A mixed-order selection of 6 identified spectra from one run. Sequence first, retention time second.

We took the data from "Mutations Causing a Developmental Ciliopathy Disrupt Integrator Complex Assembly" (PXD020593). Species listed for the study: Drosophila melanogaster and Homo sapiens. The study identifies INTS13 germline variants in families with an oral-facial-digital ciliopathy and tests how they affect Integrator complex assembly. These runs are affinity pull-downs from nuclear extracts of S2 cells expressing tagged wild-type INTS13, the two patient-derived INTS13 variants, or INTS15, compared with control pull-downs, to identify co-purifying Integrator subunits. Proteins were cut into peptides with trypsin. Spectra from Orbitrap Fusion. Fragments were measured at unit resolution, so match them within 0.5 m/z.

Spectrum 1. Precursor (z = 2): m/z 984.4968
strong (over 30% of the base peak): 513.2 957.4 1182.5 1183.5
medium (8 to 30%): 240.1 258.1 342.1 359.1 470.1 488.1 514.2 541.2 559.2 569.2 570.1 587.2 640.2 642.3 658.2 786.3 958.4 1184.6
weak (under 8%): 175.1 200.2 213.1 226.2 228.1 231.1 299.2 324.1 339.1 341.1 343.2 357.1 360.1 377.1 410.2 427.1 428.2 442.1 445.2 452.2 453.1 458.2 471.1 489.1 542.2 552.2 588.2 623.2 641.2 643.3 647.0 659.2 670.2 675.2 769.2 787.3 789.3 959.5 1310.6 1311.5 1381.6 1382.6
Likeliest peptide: ETEQVAQPQPAFEPQLR [99%]
Fragment annotation: [(175.1, "y1"), (213.1, "b2-H2O"), (231.1, "b2"), (342.1, "b3-H2O"), (360.1, "b3"), (470.1, "b4-H2O"), (488.1, "b4"), (489.1, "b4+i"), (513.2, "y4"), (514.2, "y4+i"), (559.2, "a5"), (569.2, "b5-H2O"), (587.2, "b5"), (588.2, "b5+i"), (640.2, "b6-H2O"), (642.3, "y5"), (643.3, "y5+i"), (658.2, "b6"), (659.2, "b6+i"), (769.2, "b7-NH3"), (786.3, "b7"), (787.3, "b7+i"), (789.3, "y6"), (957.4, "y8"), (958.4, "y8+i"), (1182.5, "y10"), (1183.5, "y10+i"), (1310.6, "y11"), (1381.6, "y12"), (1382.6, "y12+i")]
RT: 22.1 min

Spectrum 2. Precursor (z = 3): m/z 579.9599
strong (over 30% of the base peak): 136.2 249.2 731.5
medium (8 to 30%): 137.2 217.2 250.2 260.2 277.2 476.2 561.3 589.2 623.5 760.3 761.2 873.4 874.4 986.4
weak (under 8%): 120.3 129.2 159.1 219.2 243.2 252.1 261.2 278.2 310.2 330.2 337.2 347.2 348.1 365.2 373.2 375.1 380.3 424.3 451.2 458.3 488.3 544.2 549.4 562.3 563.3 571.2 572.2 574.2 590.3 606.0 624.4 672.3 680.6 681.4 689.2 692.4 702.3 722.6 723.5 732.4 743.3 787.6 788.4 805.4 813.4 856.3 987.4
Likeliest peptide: YLTDMQLLAQHNKY [99%]
Fragment annotation: [(136.2, "imm. Y"), (249.2, "a2"), (277.2, "b2"), (310.2, "y2"), (476.2, "b4-NH3"), (544.2, "y4-NH3"), (561.3, "y4"), (589.2, "b10^2"), (623.5, "y10^2"), (689.2, "y5"), (731.5, "y12^2"), (760.3, "y6"), (761.2, "y6+i"), (873.4, "y7"), (874.4, "y7+i"), (986.4, "y8"), (987.4, "y8+i")]
RT: 22.3 min

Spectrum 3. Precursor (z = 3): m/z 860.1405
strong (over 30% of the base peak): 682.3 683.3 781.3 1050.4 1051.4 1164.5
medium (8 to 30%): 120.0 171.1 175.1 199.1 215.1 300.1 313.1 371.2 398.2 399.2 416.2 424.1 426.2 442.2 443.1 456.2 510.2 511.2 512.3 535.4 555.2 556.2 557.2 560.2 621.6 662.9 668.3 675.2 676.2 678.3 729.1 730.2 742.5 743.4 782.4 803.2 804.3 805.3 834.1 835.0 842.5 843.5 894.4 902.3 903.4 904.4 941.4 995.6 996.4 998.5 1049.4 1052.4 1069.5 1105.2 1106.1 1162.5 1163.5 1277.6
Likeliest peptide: LHFIPSM(ox)VGPFLEVTLVPEPALR [99%]
Fragment annotation: [(120.0, "imm. F"), (175.1, "y1"), (398.2, "b3"), (399.2, "b3+i"), (456.2, "y4"), (511.2, "b4"), (678.3, "b12^2"), (682.3, "y6"), (683.3, "y6+i"), (742.5, "y13^2"), (781.3, "y7"), (782.4, "y7+i"), (834.1, "b15-H2O^2"), (894.4, "y8"), (941.4, "b8"), (995.6, "y9"), (996.4, "y9+i"), (998.5, "b9"), (1164.5, "y21^2")]
RT: 35.5 min

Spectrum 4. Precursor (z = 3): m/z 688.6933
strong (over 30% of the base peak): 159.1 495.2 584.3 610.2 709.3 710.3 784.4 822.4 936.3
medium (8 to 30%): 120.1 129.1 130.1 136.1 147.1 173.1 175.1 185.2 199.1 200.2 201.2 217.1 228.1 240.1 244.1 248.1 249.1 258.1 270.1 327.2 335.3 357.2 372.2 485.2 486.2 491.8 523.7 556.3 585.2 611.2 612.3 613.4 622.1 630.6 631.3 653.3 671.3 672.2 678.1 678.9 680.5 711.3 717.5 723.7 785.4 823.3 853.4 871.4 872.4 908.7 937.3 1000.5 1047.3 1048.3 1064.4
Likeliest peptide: KSGVLVSLSEQNLVDC(cam)STK [99%]
Fragment annotation: [(147.1, "y1"), (248.1, "y2"), (372.2, "b4"), (485.2, "b5"), (486.2, "b5+i"), (491.8, "b10-H2O^2"), (495.2, "y4"), (584.3, "b6"), (585.2, "b6+i"), (610.2, "y5"), (611.2, "y5+i"), (622.1, "b12^2"), (653.3, "b7-H2O"), (671.3, "b7"), (672.2, "b7+i"), (709.3, "y6"), (710.3, "y6+i"), (784.4, "b8"), (822.4, "y7"), (823.3, "y7+i"), (853.4, "b9-H2O"), (871.4, "b9"), (872.4, "b9+i"), (936.3, "y8"), (937.3, "y8+i"), (1000.5, "b10"), (1064.4, "y9")]
RT: 22.0 min

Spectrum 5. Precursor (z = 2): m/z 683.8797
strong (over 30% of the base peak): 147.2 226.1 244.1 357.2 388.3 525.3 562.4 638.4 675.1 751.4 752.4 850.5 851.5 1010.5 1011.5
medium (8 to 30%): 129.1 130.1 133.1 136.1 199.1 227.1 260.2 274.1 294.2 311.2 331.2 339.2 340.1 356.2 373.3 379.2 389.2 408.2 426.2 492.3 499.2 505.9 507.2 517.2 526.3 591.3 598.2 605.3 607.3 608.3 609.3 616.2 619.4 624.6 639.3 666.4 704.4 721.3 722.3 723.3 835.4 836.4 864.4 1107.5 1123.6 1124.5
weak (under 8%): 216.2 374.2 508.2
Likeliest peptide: ENLC(cam)VLLHGALK [99%]
Fragment annotation: [(129.1, "y1-H2O"), (147.2, "y1"), (216.2, "a2"), (226.1, "b2-H2O"), (244.1, "b2"), (260.2, "y2"), (331.2, "y3"), (339.2, "b3-H2O"), (357.2, "b3"), (388.3, "y4"), (389.2, "y4+i"), (499.2, "b4-H2O"), (505.9, "y9^2"), (507.2, "y5-H2O"), (517.2, "b4"), (525.3, "y5"), (526.3, "y5+i"), (562.4, "y10^2"), (598.2, "b5-H2O"), (616.2, "b5"), (619.4, "y11^2"), (638.4, "y6"), (639.3, "y6+i"), (675.1, "parent-H2O^2"), (751.4, "y7"), (752.4, "y7+i"), (850.5, "y8"), (851.5, "y8+i"), (1010.5, "y9"), (1011.5, "y9+i"), (1107.5, "b10"), (1123.6, "y10"), (1124.5, "y10+i")]
RT: 23.4 min

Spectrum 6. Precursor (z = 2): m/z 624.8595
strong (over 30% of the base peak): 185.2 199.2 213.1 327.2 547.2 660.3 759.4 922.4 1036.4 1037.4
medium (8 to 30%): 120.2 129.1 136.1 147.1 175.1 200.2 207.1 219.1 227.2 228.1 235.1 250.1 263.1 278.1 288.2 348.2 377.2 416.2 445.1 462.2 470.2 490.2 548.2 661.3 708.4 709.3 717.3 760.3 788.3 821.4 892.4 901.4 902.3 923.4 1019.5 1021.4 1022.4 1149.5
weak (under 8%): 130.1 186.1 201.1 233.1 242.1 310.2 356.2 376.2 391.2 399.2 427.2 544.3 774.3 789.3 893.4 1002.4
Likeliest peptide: VLNYVLMQLR [99%]
Fragment annotation: [(136.1, "imm. Y"), (175.1, "y1"), (185.2, "a2"), (213.1, "b2"), (288.2, "y2"), (310.2, "b3-NH3"), (327.2, "b3"), (399.2, "y3-NH3"), (416.2, "y3"), (462.2, "a4"), (490.2, "b4"), (547.2, "y4"), (548.2, "y4+i"), (660.3, "y5"), (661.3, "y5+i"), (759.4, "y6"), (760.3, "y6+i"), (922.4, "y7"), (923.4, "y7+i"), (1019.5, "y8-NH3"), (1036.4, "y8"), (1037.4, "y8+i"), (1149.5, "y9")]
RT: 27.8 min